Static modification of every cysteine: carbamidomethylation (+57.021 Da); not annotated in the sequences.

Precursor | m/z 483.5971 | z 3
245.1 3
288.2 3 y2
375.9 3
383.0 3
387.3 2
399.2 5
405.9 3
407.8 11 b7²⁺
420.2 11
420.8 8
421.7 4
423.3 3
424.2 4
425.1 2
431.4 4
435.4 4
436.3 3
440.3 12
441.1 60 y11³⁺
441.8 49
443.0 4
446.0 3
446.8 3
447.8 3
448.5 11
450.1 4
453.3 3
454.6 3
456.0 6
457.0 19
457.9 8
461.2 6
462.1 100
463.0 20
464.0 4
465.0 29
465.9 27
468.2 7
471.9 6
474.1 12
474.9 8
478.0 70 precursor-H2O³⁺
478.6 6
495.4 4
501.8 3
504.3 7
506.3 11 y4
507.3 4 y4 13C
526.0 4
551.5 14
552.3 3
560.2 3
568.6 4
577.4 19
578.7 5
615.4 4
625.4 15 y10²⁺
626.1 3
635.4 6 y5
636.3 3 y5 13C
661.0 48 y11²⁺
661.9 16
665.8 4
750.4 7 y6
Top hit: KAIEEKDEAFIR - 99%
Theoretical neutral mass: 1447.7671 Da
Precursor error: +1.6 ppm
Matched intensity: 32%
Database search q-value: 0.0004
Residues the ladder does not order: I3-K6, A9-F10, I11-R12

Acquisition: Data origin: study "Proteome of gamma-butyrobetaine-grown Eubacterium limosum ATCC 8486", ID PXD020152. Taxonomy: Eubacterium limosum. Experimental condition: strain: ATCC 8486; genome: CP019962.1; material: cells; treatment: gamma-butyrobetaine as growth substrate; dose: 50 mM; medium: defined anaerobic low salt medium. Digestion enzyme: trypsin. The instrument was Orbitrap Fusion. The fragment scans are low resolution (about ±0.5 m/z).